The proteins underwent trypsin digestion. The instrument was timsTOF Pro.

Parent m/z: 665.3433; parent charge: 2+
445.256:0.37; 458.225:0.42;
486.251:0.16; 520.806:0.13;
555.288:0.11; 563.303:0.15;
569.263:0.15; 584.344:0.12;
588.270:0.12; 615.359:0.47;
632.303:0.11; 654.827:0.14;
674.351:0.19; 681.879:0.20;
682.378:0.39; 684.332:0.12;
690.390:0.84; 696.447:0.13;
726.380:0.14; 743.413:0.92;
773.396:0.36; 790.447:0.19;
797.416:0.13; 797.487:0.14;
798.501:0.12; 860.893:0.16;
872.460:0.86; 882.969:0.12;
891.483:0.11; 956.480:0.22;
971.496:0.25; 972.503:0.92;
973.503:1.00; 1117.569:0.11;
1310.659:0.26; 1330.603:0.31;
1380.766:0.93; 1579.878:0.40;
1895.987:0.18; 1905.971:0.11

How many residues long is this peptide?
It contains 13 residues.

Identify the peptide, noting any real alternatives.
1) DAGLTEQGIAQAR 0.99

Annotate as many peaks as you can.
| m/z | ion |
|---|---|
| 445.256 | y4 |
| 458.225 | b5 |
| 563.303 | y11-H2O^2 |
| 569.263 | b6-H2O |
| 615.359 | y6 |
| 726.380 | y7-NH3 |
| 743.413 | y7 |
| 872.460 | y8 |
| 956.480 | b10 |
| 973.503 | y9 |

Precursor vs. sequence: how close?
By calculation the m/z is 665.3415, which means an error of +2.7 ppm.

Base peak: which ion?
m/z 973.503 is labelled y9, which refers to the last 9 residues (TEQGIAQAR), charge 1+.

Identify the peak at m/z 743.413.
m/z 743.413 is assigned as y7, that is, the last 7 residues (QGIAQAR), charge 1+.